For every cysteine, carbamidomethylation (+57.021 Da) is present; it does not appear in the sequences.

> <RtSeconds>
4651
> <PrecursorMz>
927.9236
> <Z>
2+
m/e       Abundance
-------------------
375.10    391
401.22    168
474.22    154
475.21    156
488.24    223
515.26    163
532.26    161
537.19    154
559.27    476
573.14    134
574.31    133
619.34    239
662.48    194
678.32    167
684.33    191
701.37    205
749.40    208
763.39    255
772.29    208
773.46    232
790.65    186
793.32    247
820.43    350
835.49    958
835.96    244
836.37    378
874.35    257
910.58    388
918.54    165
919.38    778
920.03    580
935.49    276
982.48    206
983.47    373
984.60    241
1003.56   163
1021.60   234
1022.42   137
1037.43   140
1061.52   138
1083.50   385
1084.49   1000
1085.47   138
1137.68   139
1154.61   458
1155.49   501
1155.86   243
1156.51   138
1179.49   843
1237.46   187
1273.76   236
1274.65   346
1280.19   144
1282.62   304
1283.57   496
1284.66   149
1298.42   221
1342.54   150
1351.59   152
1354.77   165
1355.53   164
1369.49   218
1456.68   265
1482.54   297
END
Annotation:
a(4) 474.22
y(4)-NH3 515.26
y(4) 532.26
b(5) 573.14
y(5) 619.34
b(6)-NH3 684.33
b(6) 701.37
b(7) 772.29
y(7) 835.49
prec-H2O(2+) 919.38
y(8) 982.48
b(9)-NH3 1003.56
y(9) 1083.50
y(10) 1154.61
y(11) 1282.62
Candidates, best first:
- VTDWAQATFSESEQQK, probability 90%
Elemental formula: C80H119N21O30 | Theoretical neutral mass: 1853.8432 Da | Precursor error: -5.7 ppm | Protein match: Uncharacterized protein (AB1Y20_010715, A0AB34ISY0) | Organism: Prymnesium parvum | Precursor neutral mass: 1853.833 Da | Order not fixed by the main ion series: V1-A5, S10-E11, E13-K16

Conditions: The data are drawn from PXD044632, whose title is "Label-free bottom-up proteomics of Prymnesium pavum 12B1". The sample comes from Prymnesium parvum. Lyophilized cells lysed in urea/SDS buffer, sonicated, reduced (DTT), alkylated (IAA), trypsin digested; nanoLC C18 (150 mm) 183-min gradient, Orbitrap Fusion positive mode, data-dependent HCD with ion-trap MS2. The sample: strain: 12B1; material: lyophilized cell pellet; extract: tryptic peptides (urea/SDS lysate). Protease used: trypsin. Fragmentation: CID; instrument: Orbitrap Fusion. Fragments were measured at unit resolution, so match them within 0.5 m/z.